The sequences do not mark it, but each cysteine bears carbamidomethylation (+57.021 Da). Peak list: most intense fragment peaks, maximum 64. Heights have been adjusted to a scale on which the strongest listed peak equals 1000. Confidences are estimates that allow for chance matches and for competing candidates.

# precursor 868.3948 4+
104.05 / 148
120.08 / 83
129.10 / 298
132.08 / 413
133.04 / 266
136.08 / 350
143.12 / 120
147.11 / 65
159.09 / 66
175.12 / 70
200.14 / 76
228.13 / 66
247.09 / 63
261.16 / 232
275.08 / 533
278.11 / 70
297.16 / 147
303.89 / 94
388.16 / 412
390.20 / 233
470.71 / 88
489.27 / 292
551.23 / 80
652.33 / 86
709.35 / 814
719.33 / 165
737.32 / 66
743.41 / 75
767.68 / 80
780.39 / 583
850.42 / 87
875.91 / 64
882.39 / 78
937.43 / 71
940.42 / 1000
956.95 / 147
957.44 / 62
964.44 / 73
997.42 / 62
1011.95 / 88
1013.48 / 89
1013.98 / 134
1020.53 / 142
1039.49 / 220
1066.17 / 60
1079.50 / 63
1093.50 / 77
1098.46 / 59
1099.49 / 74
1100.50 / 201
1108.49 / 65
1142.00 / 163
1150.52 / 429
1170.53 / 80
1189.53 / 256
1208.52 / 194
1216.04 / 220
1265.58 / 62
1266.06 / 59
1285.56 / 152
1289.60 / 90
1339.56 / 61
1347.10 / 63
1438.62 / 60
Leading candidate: NCLYNIDAKPEEPHFVQEDMVCAGYVEGGK with an M+1 precursor
Assignment confidence: probable
Modifications: only the fixed ones; Intensity explained: 70%; Bond coverage: 16 of 29; Protein match: Prostasin (PRSS8, Q16651); Position in protein: 202-231; Organism: Homo sapiens; Neutral mass: 3469.550 Da (M+1 peak); Order not shown by the fragments: N1-C2, N5-K9, P10-E12, P13-E18
Assignments: 147.11 is y1; 261.16 is y3; 390.20 is y4; 489.27 is y5; 652.33 is y6; 709.35 is y7; 780.39 is y8; 940.42 is y9; 470.71 is y9++; 1039.49 is y10; 1170.53 is y11; 1285.56 is y12; 1011.95 is y18++; 1189.53 is y21++; 275.08 is b2; 388.16 is b3; 551.23 is b4; 1150.52 is b19++; 1216.04 is b20++; 1265.58 is b21++; 1108.49 is b29+++; 129.10 is y1-H2O; 1142.00 is b19-NH3++; 247.09 is a2; 200.14 is internal AK; 228.13 is internal NI; 278.11 is internal YN; 737.32 is internal PEEPHF; 104.05 is M immonium; 120.08 is F immonium; 133.04 is C(cam) immonium; 136.08 is Y immonium

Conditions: Taxon: Homo sapiens. Sample conditions: material: stimulated saliva; extract: LysC and trypsin digest; method: nano-LC C18 reversed phase, Q Exactive HF, top12 DDA HCD. The fragmentation method was HCD.